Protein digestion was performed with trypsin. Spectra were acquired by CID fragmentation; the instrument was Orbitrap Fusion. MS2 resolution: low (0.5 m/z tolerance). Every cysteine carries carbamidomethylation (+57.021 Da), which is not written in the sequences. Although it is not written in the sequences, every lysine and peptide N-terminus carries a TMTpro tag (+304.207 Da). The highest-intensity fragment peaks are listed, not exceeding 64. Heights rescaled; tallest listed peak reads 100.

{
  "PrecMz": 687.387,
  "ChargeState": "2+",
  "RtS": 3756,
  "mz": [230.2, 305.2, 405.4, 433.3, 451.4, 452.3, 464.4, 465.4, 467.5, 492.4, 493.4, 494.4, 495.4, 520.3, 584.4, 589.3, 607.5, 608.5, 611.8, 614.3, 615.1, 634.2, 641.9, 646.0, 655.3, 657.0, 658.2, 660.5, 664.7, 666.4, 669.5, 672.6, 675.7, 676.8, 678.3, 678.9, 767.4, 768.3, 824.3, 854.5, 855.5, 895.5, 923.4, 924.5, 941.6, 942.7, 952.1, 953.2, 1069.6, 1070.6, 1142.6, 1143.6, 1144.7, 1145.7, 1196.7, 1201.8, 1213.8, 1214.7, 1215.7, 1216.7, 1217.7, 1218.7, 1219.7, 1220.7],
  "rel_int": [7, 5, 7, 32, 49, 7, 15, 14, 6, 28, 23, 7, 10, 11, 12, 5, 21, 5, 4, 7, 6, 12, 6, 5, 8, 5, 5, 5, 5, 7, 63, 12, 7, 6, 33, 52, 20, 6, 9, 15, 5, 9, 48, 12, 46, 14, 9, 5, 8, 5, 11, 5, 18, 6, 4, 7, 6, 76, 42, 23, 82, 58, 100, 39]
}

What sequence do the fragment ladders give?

The precursor ion at m/z 687.387 carries charge 2+, so its neutral mass is 1372.759 Da.

With water plus a proton (19.018) as the starting point, the y ladder from the C-terminus reads:
y1 451.4: +432.4 = K(+304.21)
y(n) 607.5: +156.1 = a gap consistent with R, or G + V
y(n) 854.5: +247.0 = a gap consistent with C(+57.02) + S
y(n) 941.6: +87.1 = S
The last y ion falls 432.2 short of MH+, which corresponds to Q with the terminal +304.21

b series | from N-terminus | start H+ (1.007):
b1 433.3: +432.3 = Q with the terminal +304.21
b2 520.3: +87.0 = S
b(n) 824.3: +304.0 = a gap that this step does not resolve
b(n) 923.4: +99.1 = V
Delta mass, final b ion to full peptide (MH+ minus water): 432.4 = K(+304.21)

Between the cleavages of b 824.3 and y 607.5, by the precursor mass: 57.0 = G

The steps fix QS<gap 247.0>GVK, where a mass stands for residues that they leave open.

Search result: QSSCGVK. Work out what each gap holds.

SC[+57.0215] accounts for the 247.0 gap (calc. 247.063).
The peptide's calculated mass is 1372.763 Da.

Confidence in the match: confident, 98%
Ions assigned: y1 at 451.4; b6 at 923.4; y6 at 941.6; precursor-H2O 2+ at 678.3; b1 at 433.3; a2 at 492.4; y3 at 607.5; b4 or y4 at 767.4; y5 at 854.5; y6 isotope at 942.7; b2 at 520.3; b5 at 824.3; a6 at 895.5; y1 isotope at 452.3; a1 at 405.4; y3 isotope at 608.5; b3-H2O at 589.3; y5 isotope at 855.5